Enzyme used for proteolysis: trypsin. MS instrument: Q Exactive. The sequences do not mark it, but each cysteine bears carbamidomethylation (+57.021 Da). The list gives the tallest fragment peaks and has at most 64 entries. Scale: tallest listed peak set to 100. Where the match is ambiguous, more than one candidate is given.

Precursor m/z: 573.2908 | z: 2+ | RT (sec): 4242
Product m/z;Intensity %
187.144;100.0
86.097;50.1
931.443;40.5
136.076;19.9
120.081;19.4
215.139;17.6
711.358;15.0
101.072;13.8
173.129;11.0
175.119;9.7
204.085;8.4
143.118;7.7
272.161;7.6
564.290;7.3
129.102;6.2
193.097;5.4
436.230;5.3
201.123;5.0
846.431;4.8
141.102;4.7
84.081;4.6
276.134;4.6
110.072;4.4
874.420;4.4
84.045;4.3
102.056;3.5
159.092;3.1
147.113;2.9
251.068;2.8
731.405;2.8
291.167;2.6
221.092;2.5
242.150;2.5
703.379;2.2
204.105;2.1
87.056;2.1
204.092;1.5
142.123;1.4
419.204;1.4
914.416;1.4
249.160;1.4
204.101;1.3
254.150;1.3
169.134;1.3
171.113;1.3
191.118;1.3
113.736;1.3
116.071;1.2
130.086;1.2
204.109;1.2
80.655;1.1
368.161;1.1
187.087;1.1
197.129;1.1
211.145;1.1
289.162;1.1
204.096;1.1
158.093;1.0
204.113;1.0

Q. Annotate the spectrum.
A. 175.119: y1 +R, 289.162: y2 +N, 436.230: y3 +F, 564.290: y4 +Q, 711.358: y5 +F, 874.420: y6 +Y, 931.443: y7 +G, 215.139: b2 +TL, 272.161: b3 +G, 158.093: y1-17, 419.204: y3-17, 914.416: y7-17, 197.129: b2-18, 254.150: b3-18, 187.144: a2, 143.118: int(LG-28), 171.113: int(LG), 193.097: int(GY-28), 221.092: int(GY), 276.134: int(FQ), 368.161: int(GYF), 84.045: imm(Q-17), 86.097: imm(L/I), 87.056: imm(N), 101.072: imm(Q), 120.081: imm(F), 136.076: imm(Y)

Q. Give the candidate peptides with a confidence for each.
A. TLGYFQFNR
How sure: 0.99
Other candidates: -

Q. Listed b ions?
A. b2 and b3.

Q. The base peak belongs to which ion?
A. The signal at m/z 187.144 is annotated a2: the first 2 residues (TL), charge 1+, minus CO.